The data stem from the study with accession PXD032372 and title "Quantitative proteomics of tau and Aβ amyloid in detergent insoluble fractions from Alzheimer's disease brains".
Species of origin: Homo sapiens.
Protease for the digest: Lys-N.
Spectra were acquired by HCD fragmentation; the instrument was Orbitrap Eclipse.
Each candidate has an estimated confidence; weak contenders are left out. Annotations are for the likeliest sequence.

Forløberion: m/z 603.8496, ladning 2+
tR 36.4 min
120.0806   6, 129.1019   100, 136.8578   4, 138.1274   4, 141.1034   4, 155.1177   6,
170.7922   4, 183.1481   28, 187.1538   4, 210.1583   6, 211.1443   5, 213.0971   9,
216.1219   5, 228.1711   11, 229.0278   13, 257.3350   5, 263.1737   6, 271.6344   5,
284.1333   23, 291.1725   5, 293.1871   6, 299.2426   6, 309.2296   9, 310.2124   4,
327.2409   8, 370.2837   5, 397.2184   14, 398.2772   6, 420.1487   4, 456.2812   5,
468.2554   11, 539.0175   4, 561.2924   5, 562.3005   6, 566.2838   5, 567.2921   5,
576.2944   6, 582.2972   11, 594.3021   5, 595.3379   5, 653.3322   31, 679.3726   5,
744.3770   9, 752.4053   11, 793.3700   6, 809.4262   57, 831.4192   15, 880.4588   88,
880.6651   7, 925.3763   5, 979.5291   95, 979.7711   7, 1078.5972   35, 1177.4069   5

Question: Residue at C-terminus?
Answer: Histidine, symbol H.

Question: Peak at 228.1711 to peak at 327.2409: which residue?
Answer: Difference 99.0698, in line with valine (V) (residue mass 99.0684).

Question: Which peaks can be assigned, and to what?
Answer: 213.0971 is y1 | 284.1333 is y2 | 397.2184 is y3 | 468.2554 is y4 | 582.2972 is y5 | 653.3322 is y6 | 752.4053 is y7 | 809.4262 is y8 | 880.4588 is y9 | 979.5291 is y10 | 1078.5972 is y11 | 228.1711 is b2 | 327.2409 is b3 | 398.2772 is b4 | 210.1583 is b2-H2O | 211.1443 is b2-NH3 | 309.2296 is b3-H2O | 310.2124 is b3-NH3 | 299.2426 is a3 | 595.3379 is precursor-NH3²⁺

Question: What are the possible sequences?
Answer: KVVAGVANALAH(cam)
Probability correct: 90%

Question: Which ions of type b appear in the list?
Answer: b2, b3 and b4.

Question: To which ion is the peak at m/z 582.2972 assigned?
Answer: What appears at m/z 582.2972 is y5, namely the last 5 residues (NALAH), charge 1+.